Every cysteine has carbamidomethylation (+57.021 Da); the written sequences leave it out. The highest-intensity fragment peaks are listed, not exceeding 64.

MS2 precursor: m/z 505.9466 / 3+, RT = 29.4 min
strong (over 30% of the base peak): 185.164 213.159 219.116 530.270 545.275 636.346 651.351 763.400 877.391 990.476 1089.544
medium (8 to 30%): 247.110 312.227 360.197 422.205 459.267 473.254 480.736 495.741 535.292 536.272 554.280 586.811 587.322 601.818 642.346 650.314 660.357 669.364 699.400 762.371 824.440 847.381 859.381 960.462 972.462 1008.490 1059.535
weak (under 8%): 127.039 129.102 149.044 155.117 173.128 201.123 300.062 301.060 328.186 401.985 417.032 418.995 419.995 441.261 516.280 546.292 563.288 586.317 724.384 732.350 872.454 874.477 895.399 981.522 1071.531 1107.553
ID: LDGKPVFATQVGQR
Confidence in the match: 0.60
Observed mass: 1514.818 Da
Identified fragments: y(3) at 360.197, y(4) at 459.267, y(5) at 587.322, a(2) at 201.123

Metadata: The enzyme used for digestion was trypsin. Spectra were recorded on LTQ Orbitrap Elite using HCD fragmentation.